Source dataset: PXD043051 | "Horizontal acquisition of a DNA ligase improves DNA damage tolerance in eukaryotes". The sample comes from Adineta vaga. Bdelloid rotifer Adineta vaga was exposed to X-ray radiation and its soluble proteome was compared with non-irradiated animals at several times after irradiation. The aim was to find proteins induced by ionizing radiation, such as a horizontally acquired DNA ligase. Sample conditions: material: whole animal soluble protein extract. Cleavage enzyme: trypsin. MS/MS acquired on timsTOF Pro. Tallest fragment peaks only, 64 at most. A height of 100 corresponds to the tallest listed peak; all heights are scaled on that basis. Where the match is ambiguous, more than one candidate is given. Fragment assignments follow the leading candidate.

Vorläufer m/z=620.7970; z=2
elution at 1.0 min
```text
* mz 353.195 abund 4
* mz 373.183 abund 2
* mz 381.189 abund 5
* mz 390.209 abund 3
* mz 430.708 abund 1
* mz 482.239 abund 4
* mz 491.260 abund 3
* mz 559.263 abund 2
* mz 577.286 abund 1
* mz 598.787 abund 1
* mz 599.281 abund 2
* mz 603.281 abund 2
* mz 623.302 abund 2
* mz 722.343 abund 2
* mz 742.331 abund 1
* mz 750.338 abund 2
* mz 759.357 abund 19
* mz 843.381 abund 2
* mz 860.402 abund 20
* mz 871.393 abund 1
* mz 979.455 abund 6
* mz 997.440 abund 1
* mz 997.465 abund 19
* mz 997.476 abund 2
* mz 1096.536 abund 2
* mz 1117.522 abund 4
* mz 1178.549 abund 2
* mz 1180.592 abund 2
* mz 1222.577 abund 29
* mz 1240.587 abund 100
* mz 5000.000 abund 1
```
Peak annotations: 1240.587 -> prec, 860.402 -> y_7, 759.357 -> y_6, 997.465 -> y_8, 979.455 -> y_8-H2O, 381.189 -> b_4, 482.239 -> b_5, 353.195 -> a_4, 491.260 -> y_4, 390.209 -> y_3, 1096.536 -> y_9, 750.338 -> b_7, 373.183 -> y_3-NH3, 843.381 -> y_7-NH3, 722.343 -> a_7, 577.286 -> y_10++, 742.331 -> y_6-NH3, 430.708 -> y_7++
Match: SGVHTHMTNTR
Conf.: almost certain
Competing matches: none
Calculated monoisotopic mass: 1239.5779 Da
Mass error: +1.3 ppm
Explained intensity: 80%
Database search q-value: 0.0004